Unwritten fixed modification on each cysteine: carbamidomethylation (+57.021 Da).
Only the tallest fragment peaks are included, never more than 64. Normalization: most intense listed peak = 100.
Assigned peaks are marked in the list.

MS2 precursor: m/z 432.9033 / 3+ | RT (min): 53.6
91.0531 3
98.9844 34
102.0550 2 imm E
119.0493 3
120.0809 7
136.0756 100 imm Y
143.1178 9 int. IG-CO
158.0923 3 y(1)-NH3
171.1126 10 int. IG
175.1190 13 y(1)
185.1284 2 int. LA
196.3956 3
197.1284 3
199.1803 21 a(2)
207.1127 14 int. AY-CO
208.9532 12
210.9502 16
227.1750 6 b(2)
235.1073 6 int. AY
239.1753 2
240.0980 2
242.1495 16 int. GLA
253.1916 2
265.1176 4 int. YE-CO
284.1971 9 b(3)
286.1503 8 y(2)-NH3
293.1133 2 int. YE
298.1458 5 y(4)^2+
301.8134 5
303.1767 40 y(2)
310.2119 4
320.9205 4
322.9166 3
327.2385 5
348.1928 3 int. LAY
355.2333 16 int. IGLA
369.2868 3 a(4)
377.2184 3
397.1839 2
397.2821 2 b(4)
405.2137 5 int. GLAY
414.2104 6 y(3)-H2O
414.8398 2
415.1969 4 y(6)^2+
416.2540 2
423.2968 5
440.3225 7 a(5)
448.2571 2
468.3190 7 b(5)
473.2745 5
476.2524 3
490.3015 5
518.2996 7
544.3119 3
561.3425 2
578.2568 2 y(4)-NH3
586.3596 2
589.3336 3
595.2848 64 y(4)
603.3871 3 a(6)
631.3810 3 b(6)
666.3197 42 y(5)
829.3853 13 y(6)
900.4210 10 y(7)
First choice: LIGLAYAYEQR
Chance of being right: 0.99
Modified residues: none | Molecular formula: C60H93N15O17 | Matched intensity: 75% | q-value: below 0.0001 | Protein match: Amidase domain-containing protein (SMACR_00502, A0A8S9A442) | Position in protein: 527-537 | Species: Sordaria macrospora | Measured neutral mass: 1295.688 Da

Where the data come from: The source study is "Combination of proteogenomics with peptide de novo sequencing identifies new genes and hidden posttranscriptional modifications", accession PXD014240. Sample source (organism): Sordaria macrospora. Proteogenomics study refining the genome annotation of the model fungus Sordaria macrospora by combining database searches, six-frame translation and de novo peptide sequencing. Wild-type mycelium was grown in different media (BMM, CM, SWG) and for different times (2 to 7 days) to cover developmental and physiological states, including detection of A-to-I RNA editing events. Conditions of this sample: strain: R19027 (wild type); genotype: wild type; genome: PRJNA391581; material: mycelium; time: 7 days; medium: BMM liquid medium; method: trypsin digestion, pH 8. The protein sample was treated with trypsin for digestion.